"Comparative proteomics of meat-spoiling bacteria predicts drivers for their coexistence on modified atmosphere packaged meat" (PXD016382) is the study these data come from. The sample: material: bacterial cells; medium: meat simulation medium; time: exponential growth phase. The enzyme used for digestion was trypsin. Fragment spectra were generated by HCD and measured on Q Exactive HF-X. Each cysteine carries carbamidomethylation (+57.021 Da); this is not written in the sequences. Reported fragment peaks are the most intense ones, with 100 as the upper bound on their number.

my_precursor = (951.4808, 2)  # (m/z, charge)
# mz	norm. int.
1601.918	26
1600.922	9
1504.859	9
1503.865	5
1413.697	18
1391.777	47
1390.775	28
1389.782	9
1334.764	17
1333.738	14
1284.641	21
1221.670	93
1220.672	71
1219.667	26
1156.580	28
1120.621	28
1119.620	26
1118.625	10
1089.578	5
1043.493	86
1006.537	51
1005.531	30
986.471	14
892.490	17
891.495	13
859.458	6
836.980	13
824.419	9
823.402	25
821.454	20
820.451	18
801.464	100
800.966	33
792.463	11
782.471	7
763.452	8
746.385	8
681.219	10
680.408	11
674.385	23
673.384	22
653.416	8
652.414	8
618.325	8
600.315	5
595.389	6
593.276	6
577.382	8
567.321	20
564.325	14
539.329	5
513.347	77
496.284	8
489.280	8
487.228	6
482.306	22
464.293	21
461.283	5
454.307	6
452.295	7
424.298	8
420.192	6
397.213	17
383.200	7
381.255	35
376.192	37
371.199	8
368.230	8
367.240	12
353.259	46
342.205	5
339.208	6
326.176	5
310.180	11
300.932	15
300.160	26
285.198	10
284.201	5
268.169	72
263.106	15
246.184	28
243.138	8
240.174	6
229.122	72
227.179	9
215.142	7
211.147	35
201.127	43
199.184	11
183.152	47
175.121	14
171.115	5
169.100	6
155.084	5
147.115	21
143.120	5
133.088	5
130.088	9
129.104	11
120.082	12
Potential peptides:
1) FDLLEQIGYGSDFLER (prob. 0.90)
Modifications: none
Molecular formula: C87H128N20O28
Mass error: +13.8 ppm
Share of listed intensity explained: 15%
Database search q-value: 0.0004
Measured neutral mass: 1900.947 Da
Order not fixed by the main ion series: F1-D2, G10-D12, F13-E15
Matched peaks:
immonium F 120.082
y1 175.121
b2 263.106
b3 376.192
a4 461.283
b4 489.280
y4 564.325
b5-H2O 600.315
b5 618.325
b6 746.385
y7 823.402
y8 986.471
y9 1043.493
y10 1156.580
y11 1284.641